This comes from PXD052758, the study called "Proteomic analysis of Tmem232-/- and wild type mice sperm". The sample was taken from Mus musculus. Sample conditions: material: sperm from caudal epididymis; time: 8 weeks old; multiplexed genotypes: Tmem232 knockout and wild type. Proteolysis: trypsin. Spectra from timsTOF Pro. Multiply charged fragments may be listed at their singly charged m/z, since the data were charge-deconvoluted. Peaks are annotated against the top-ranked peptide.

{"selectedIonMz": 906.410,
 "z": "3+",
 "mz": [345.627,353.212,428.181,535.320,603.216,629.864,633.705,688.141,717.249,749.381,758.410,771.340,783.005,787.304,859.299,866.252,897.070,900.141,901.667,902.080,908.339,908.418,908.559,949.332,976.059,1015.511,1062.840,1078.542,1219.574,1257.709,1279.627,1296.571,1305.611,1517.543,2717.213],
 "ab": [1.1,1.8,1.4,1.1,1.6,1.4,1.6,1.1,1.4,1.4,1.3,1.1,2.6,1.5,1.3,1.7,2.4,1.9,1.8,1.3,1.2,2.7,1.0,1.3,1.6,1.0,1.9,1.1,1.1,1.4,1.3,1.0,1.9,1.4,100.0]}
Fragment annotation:
535.320: y5
1257.709: y11
859.299: b13^2
749.381: y13-17^2
2717.213: p
Ranked matches:
1) DRC(cam)PC(cam)PC(cam)PC(cam)PC(cam)PC(cam)PVIRPPPPK (low)